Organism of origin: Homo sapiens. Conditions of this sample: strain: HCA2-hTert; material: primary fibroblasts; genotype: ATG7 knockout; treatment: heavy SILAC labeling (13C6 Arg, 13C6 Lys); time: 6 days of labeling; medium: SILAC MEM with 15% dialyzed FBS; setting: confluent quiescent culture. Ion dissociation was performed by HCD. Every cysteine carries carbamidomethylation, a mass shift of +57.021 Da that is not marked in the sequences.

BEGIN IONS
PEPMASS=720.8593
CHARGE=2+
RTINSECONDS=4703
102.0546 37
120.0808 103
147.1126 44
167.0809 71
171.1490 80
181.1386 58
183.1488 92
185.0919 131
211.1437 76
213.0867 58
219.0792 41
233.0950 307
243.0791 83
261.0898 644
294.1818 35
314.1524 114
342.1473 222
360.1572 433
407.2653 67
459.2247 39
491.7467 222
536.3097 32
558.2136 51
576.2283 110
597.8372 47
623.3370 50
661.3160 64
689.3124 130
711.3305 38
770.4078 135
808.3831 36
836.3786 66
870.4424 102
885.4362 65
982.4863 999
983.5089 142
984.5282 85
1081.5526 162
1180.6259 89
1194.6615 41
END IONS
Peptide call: EMVVPDFSELFK (prob. 99%)
Modifications: none | Error: +2.4 ppm | Intensity explained: 78% | Cleavages seen: 10 of 11 | Protein: Endoplasmic reticulum transmembrane helix translocase (ATP13A1, Q9HD20) | Location: 228-239 | Precursor neutral mass: 1439.704 Da
Assignments:
  102.0546 a1
  120.0808 F immonium
  147.1126 y1
  185.0919 int PD-CO
  213.0867 int PD
  233.0950 a2
  243.0791 b2-H2O
  261.0898 b2
  294.1818 y2
  342.1473 b3-H2O
  360.1572 b3
  407.2653 y3
  459.2247 b4
  491.7467 y8(2+)
  536.3097 y4
  576.2283 int PDFSE
  623.3370 y5
  689.3124 int PDFSEL
  770.4078 y6
  885.4362 y7
  982.4863 y8
  1081.5526 y9
  1180.6259 y10